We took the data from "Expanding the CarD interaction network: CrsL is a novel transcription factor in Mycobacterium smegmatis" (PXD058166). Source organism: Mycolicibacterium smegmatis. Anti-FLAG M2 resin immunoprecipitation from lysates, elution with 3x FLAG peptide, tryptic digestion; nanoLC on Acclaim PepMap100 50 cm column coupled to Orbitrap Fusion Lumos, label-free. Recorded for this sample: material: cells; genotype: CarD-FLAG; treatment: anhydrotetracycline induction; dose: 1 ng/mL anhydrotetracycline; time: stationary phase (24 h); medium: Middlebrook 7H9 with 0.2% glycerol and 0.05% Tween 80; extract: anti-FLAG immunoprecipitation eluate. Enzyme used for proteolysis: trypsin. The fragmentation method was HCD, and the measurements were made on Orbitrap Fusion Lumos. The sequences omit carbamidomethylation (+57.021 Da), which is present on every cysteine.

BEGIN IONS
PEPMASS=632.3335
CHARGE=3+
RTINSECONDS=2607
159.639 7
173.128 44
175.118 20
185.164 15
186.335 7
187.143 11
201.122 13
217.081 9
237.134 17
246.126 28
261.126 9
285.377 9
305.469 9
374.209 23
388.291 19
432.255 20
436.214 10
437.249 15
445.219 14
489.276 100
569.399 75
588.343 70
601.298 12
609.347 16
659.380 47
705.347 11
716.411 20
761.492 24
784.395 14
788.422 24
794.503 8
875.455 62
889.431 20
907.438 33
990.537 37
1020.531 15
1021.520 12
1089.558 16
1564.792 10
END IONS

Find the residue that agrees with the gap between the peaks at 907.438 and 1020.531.
The step is 113.093; leucine or isoleucine (L/I) has residue mass 113.084 and matches it.

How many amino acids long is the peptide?
Residue count: 18.

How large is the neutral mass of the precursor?
1893.979 Da. Working: subtract the proton mass 1.00728 from the m/z, then multiply by 3.

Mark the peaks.
173.128,LS-CO internal
175.118,y1
201.122,LS internal
217.081,SE internal
432.255,y4
445.219,b8-H2O++
489.276,y5
588.343,y6
659.380,y7
705.347,b6
788.422,y8
875.455,y9
889.431,b8-H2O
907.438,b8
1020.531,b9

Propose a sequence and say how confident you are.
LRACGFTTLSEAVGSAVR
Reliability: almost certain
Other candidates: none

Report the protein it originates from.
Dihydroorotate dehydrogenase (quinone) (pyrD, A0QZY9), residues 337 to 354.

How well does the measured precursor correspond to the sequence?
That is an error of +2.9 ppm, since the calculated m/z is 632.3316.